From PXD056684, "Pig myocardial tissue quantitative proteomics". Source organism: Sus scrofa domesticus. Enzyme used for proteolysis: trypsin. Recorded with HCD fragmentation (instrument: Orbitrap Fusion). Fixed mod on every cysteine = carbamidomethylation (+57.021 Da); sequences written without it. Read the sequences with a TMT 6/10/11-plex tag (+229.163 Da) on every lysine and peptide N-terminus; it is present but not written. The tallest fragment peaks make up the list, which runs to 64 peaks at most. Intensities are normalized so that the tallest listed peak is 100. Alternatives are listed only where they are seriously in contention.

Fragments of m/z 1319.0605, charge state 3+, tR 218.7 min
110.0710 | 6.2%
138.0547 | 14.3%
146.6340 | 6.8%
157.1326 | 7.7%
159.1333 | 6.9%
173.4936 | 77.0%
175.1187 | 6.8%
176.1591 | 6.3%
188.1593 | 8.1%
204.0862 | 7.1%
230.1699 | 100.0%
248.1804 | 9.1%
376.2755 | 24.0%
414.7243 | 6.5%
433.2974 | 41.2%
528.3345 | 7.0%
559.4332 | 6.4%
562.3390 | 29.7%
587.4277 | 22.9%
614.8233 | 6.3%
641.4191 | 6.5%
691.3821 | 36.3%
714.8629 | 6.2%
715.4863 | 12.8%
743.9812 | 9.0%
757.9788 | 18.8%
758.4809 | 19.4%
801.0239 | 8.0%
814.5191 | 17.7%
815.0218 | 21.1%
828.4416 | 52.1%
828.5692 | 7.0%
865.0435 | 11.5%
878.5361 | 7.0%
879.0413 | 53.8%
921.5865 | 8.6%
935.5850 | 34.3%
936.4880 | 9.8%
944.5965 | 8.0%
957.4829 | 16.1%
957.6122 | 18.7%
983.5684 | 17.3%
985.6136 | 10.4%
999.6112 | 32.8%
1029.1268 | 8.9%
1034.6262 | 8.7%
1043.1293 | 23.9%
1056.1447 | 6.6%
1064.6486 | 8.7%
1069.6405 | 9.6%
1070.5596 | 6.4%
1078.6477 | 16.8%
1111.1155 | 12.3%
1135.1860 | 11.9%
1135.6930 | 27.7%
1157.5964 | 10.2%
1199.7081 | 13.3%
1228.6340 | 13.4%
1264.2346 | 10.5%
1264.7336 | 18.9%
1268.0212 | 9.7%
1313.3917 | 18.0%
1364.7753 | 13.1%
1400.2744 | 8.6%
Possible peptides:
- KQLEAEKLELQSALEEAEASLEHEEGK (confidence 99%)
Modified residues: only the fixed ones; Elemental formula: C161[13C]16H292N38[15N]4O58; Calculated monoisotopic mass: 3954.1609 Da; Error: -0.3 ppm; Intensity explained: 70%; Cleavages seen: 23 of 26; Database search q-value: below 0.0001; Observed mass: 3954.160 Da; Order taken from the database: A5-K7, A17-E18
Matched peaks: 376.2755 -> y1 | 433.2974 -> y2 | 562.3390 -> y3 | 691.3821 -> y4 | 828.4416 -> y5 | 414.7243 -> y5^2+ | 957.4829 -> y6 | 1070.5596 -> y7 | 1157.5964 -> y8 | 1228.6340 -> y9 | 614.8233 -> y9^2+ | 714.8629 -> y11^2+ | 587.4277 -> b1 | 715.4863 -> b2 | 828.5692 -> b3 | 957.6122 -> b4 | 757.9788 -> b7^2+ | 814.5191 -> b8^2+ | 879.0413 -> b9^2+ | 935.5850 -> b10^2+ | 999.6112 -> b11^2+ | 1043.1293 -> b12^2+ | 1078.6477 -> b13^2+ | 1135.1860 -> b14^2+ | 1199.7081 -> b15^2+ | 1264.2346 -> b16^2+ | 1069.6405 -> b13-H2O^2+ | 559.4332 -> a1 | 1313.3917 -> prec-NH3^3+ | 110.0710 -> imm H | 230.1699 -> intact tag | 758.4809 -> b7^2+ isotope | 815.0218 -> b8^2+ isotope | 1135.6930 -> b14^2+ isotope | 1264.7336 -> b16^2+ isotope